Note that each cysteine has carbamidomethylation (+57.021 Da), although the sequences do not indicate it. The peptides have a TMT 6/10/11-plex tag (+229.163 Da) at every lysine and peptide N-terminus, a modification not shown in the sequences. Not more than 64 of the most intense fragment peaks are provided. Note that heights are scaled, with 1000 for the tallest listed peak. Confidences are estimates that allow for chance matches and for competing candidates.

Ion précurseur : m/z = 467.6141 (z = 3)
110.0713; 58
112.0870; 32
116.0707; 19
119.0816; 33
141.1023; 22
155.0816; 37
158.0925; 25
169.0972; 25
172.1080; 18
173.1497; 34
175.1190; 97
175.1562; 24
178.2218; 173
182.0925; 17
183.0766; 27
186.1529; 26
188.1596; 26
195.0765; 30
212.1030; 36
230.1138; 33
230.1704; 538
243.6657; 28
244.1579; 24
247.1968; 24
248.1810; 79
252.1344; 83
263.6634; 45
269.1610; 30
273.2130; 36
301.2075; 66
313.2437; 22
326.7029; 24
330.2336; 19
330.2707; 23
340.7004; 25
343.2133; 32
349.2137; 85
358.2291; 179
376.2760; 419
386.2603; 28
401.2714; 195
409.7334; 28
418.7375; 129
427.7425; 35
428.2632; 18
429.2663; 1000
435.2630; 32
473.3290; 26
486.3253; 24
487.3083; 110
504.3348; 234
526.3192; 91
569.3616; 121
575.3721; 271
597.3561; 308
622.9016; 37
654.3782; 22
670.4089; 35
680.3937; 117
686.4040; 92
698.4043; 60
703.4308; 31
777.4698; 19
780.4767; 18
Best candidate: AGAPATQAQK
Posterior probability: 0.99
Elemental formula: C55[13C]8H107N15[15N]2O18 | Share of listed intensity explained: 72% | Bond coverage: 9 of 9 | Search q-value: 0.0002 | Taxon: Mus musculus | Observed mass: 1399.820 Da | Residues whose order the peaks leave open: none
Ions assigned:
141.1023	internal AP-CO
169.0972	internal AP
212.1030	internal TQ-H2O
230.1138	internal TQ
230.1704	whole tag
244.1579	y2-NH3++
273.2130	a1
301.2075	b1
330.2336	a2
358.2291	b2
376.2760	y1
401.2714	a3
429.2663	b3
486.3253	y2-H2O
487.3083	y2-NH3
504.3348	y2
526.3192	b4
569.3616	a5
575.3721	y3
597.3561	b5
670.4089	a6
680.3937	b6-H2O
686.4040	y4-NH3
698.4043	b6
703.4308	y4

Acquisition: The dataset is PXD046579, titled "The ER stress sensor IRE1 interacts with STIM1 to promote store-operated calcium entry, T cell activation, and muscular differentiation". Sample origin: Mus musculus. Lysis, trypsin digestion, TMT labelling, pooling, Fe-NTA phosphopeptide enrichment; nanoLC C18 180 min gradient on Orbitrap Fusion Lumos, DDA with HCD MS2 in Orbitrap. Experimental condition: strain: mouse embryonic fibroblasts; material: cells; medium: 25 mM glucose medium; extract: Fe-NTA phosphopeptide enrichment; mixed genotypes: IRE1 knockout and IRE1 knockout with IRE1-HA re-expression. For digestion, trypsin was used. Which instrument and fragmentation? Orbitrap Fusion Lumos and HCD.